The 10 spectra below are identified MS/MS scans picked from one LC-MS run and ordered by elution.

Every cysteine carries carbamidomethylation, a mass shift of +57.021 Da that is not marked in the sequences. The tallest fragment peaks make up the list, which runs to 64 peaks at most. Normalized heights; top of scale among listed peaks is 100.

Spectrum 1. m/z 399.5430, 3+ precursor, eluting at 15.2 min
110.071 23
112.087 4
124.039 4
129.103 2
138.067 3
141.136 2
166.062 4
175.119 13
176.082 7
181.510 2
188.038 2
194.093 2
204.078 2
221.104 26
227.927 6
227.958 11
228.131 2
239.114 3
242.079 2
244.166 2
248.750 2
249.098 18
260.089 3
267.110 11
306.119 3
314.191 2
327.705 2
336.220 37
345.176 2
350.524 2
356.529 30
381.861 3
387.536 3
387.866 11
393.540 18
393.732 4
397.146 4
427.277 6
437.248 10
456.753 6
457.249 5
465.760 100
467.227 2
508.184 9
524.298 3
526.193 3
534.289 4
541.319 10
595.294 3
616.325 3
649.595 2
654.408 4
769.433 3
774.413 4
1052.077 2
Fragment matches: 175.12 y1 +R, 336.22 y5(2+), 393.73 y6(2+) +D, 437.25 y7(2+) +S, 465.76 y8(2+) +G, 534.29 y9(2+) +H, 356.53 y9(3+), 267.11 b2 +EH, 526.19 b5 +GSD, 314.19 y2-NH3, 427.28 y3-NH3, 541.32 y4-NH3, 654.41 y5-NH3, 327.71 y5-NH3(2+), 769.43 y6-NH3, 456.75 y8-H2O(2+), 457.25 y8-NH3(2+), 249.10 b2-H2O, 306.12 b3-H2O, 508.18 b5-H2O, 239.11 a2, 393.54 prec-H2O(3+), 242.08 internal-GSD-H2O, 260.09 internal-GSD, 397.15 internal-HGSD, 110.07 imm(H), 112.09 imm(R-NH3)
First choice: EHGSDLNLRR
Match probability: 0.99

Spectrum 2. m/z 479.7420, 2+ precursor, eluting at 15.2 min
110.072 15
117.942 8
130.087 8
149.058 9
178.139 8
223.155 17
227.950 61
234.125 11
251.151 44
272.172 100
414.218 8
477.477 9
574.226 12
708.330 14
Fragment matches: 272.17 y2 +PR, 708.33 y6, 251.15 b2 +LH, 414.22 b3 +Y, 223.16 a2, 110.07 imm(H)
First choice: LHYGTDPR
Match probability: 0.90

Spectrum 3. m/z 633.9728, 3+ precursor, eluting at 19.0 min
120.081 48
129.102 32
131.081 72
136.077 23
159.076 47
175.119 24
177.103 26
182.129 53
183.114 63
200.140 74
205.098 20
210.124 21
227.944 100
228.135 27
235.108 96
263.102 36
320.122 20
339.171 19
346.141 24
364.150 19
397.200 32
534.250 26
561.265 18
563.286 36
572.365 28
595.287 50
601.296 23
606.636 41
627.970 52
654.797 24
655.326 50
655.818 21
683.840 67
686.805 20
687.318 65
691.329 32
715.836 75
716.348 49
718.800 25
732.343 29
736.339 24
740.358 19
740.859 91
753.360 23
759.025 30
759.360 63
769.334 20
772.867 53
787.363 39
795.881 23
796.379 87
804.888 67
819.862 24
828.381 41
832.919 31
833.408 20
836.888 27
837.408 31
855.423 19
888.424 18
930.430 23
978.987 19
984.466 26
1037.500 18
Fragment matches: 175.12 y1 +R, 572.37 y4 +IQR, 595.29 y9(2+), 687.32 y11(2+) +PS, 715.84 y12(2+) +G, 772.87 y13(2+) +N, 836.89 y14(2+) +Q, 228.14 b2 +QV, 563.29 y9-CH4SO(2+), 655.33 y11-CH4SO(2+), 683.84 y12-CH4SO(2+), 740.86 y13-CH4SO(2+), 804.89 y14-CH4SO(2+), 828.38 y14-NH3(2+), 210.12 b2-H2O, 339.17 b3-NH3, 200.14 a2, 627.97 prec-H2O(3+)
First choice: QVQNGPSPEEM[Oxidation]DIQRR
Match probability: 0.90

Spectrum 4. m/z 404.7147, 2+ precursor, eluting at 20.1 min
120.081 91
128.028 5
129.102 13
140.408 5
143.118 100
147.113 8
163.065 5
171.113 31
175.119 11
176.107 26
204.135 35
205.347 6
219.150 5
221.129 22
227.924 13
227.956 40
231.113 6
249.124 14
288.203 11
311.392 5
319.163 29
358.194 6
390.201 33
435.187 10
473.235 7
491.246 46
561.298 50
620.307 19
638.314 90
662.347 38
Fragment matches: 147.11 y1 +K, 204.14 y2 +G, 319.16 y3 +D, 390.20 y4 +A, 491.25 y5 +T, 638.31 y6 +F, 171.11 b2 +AV, 129.10 y1-H2O, 473.24 y5-H2O, 620.31 y6-H2O, 143.12 a2, 221.13 internal-FT-CO, 231.11 internal-FT-H2O, 249.12 internal-FT, 435.19 internal-FTAD, 120.08 imm(F)
First choice: AVFTADGK
Match probability: 0.99

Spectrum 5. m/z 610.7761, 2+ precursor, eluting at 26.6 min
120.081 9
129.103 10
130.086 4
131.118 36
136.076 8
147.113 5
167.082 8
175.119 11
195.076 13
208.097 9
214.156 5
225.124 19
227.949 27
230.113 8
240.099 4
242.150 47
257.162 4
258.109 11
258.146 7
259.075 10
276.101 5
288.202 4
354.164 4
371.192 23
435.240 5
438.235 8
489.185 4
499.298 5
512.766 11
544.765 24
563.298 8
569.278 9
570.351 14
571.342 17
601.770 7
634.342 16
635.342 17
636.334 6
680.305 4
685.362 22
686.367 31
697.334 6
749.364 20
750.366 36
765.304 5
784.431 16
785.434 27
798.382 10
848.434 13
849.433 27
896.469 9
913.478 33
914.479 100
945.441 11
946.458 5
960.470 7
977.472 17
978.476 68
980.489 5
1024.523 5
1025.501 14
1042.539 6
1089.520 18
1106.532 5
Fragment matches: 147.11 y1 +K, 438.24 y3 +YQ, 569.28 y4 +M, 697.33 y5 +Q, 798.38 y6 +T, 276.10 b2 +QM[Oxidation], 129.10 y1-H2O, 130.09 y1-NH3, 257.16 y2-H2O, 258.15 y2-NH3, 680.31 y5-NH3, 259.08 b2-NH3, 765.30 b6-H2O, 601.77 prec-H2O(2+), 120.08 imm(F), 136.08 imm(Y)
First choice: QM[Oxidation]FTQMYQK
Match probability: 0.90
Probable co-eluting peptide: IQEVDAQM[Oxidation]LR [z=2] - 175.12 y1, 242.15 b2, 288.20 y2, 371.19 b3, 435.24 y3, 563.30 y4, 749.36 y6, 848.43 y7, 977.47 y8

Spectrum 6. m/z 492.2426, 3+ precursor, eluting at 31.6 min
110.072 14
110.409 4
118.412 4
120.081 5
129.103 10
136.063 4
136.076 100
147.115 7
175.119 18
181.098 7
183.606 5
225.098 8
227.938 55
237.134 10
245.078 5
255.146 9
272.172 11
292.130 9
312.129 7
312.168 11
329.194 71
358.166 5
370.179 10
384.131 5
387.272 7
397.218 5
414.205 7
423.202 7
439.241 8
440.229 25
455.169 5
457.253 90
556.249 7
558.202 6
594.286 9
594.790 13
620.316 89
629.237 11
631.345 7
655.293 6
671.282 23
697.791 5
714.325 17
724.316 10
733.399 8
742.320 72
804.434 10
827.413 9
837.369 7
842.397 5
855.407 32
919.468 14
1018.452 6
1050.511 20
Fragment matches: 175.12 y1 +R, 272.17 y2 +P, 329.19 y3 +G, 457.25 y4 +Q, 620.32 y5 +Y, 733.40 y6 +L, 804.43 y7 +A, 919.47 y8 +D, 1050.51 y9 +M, 594.29 y10(2+) +H, 671.28 b6, 742.32 b7 +A, 855.41 b8 +L, 255.15 y2-NH3, 312.17 y3-NH3, 439.24 y4-H2O, 440.23 y4-NH3, 724.32 b7-H2O, 714.33 a7, 827.41 a8, 225.10 internal-SH, 292.13 internal-YQ, 312.13 internal-SSH, 384.13 internal-HMD, 455.17 internal-HMDA, 110.07 imm(H), 136.08 imm(Y)
First choice: LSSHMDALYQGPR
Match probability: 0.99

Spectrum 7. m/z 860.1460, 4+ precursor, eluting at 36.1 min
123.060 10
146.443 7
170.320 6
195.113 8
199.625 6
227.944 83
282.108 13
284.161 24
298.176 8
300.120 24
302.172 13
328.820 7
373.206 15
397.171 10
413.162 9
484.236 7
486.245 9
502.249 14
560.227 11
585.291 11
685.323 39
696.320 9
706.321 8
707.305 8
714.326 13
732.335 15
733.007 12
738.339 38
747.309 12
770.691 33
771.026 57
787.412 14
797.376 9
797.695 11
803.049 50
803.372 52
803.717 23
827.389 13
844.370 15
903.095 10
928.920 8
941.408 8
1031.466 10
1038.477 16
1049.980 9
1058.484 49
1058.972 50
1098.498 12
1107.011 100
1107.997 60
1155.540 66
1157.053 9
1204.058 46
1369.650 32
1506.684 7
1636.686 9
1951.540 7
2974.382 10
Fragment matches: 486.25 y4, 787.41 y7 +STL, 1369.65 y12, 685.32 y12(2+), 1506.68 y13 +H, 827.39 y14(2+) +F, 1058.48 y18(2+), 1107.01 y19(2+) +P, 738.34 y19(3+), 1155.54 y20(2+) +P, 770.69 y20(3+), 1204.06 y21(2+) +P, 803.05 y21(3+), 302.17 b3 +STL, 373.21 b4 +A, 502.25 b5 +E, 732.34 b7 +TE, 1031.47 b10 +PSD, 1049.98 y18-NH3(2+), 1098.50 y19-NH3(2+), 284.16 b3-H2O, 484.24 b5-H2O, 585.29 b6-H2O, 714.33 b7-H2O, 195.11 internal-PP, 282.11 internal-PSD-H2O, 300.12 internal-PSD, 397.17 internal-PSDP, 707.31 internal-PPYSDF, 747.31 internal-PYSDFH, 771.03 y20(3+) 13C
First choice: STLAETEPSDPPPPYSDFHPNNQESTLSHSR
Match probability: 0.90

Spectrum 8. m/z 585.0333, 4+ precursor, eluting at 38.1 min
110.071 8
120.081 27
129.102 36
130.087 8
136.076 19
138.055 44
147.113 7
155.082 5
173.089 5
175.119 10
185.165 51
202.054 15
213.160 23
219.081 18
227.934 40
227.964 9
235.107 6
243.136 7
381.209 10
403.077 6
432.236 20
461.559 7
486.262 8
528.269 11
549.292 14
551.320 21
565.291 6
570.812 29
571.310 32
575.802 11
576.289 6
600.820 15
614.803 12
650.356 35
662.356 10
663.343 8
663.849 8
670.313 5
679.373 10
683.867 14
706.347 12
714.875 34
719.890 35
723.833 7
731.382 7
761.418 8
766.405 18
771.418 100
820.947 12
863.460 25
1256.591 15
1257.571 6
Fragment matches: 147.11 y1 +K, 381.21 y3 +SF, 551.32 y5 +GL, 679.37 y6 +Q, 766.41 y7 +S, 863.46 y8 +P, 432.24 y8(2+), 565.29 y16(3+), 219.08 b2 +AM[Oxidation], 129.10 y1-H2O, 130.09 y1-NH3, 662.36 y6-NH3, 155.08 b2-CH4SO, 120.08 imm(F), 136.08 imm(Y)
First choice: AM[Oxidation]FDYDKSKDSGLPSQGLSFK
Match probability: 0.90

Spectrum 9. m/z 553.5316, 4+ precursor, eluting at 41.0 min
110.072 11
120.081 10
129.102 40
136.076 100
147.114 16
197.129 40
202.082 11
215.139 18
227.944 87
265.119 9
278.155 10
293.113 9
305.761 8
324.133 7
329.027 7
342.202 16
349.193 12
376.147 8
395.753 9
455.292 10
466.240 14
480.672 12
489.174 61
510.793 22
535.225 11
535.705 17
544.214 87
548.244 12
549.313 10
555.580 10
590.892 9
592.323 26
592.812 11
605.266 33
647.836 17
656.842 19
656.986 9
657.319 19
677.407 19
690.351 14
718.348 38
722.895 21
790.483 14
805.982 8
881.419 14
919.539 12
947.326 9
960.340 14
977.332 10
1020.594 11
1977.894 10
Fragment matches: 147.11 y1 +K, 278.16 y2 +M, 349.19 y3 +A, 549.31 y5 +TV, 677.41 y6 +K, 790.48 y7 +L, 395.75 y7(2+), 919.54 y8 +E, 1020.59 y9 +T, 510.79 y9(2+), 592.32 y10(2+) +Y, 656.84 y11(2+) +E, 656.99 y17(3+), 129.10 y1-H2O, 647.84 y11-H2O(2+), 548.24 b5-H2O, 605.27 b6-H2O, 718.35 b7-H2O, 881.42 b8-H2O, 215.14 a2, 265.12 internal-YT, 293.11 internal-YE, 324.13 internal-GEH, 110.07 imm(H), 136.08 imm(Y), 657.32 y17(3+) 13C
First choice: ELGEHGLYEYTELKTVAMK
Match probability: 0.99

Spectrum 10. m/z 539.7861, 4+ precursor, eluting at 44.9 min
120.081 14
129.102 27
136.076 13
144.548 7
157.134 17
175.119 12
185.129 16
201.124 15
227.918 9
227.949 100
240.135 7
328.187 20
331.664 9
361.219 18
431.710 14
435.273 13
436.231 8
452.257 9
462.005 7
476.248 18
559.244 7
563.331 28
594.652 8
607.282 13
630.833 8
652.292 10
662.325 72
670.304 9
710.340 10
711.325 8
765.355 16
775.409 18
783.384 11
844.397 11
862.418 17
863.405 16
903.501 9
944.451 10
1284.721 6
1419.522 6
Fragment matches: 175.12 y1 +R, 436.23 y3 +FN, 662.33 y5 +PE, 331.66 y5(2+), 775.41 y6 +L, 903.50 y7 +K, 452.26 y7(2+), 630.83 y10(2+) +DLE, 594.65 y15(3+), 670.30 b6, 783.38 b7 +L, 652.29 b6-H2O, 120.08 imm(F)
First choice: ITCHSALLDLEKLPEFNR
Match probability: 0.99

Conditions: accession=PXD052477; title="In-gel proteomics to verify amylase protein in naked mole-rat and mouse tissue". The study covers Mus musculus and Heterocephalus glaber. Tissue homogenized in RIPA, SDS-PAGE, gel bands (22-65 kDa) excised, reduced, alkylated, trypsin digested, StageTip cleanup; nanoLC C18 on Orbitrap Exploris 480 with FAIMS (-40/-60 V), DDA top 12. The sample: extract: in-gel tryptic digest. Protease: trypsin. The instrument was Orbitrap Exploris 480, and the fragmentation method was HCD.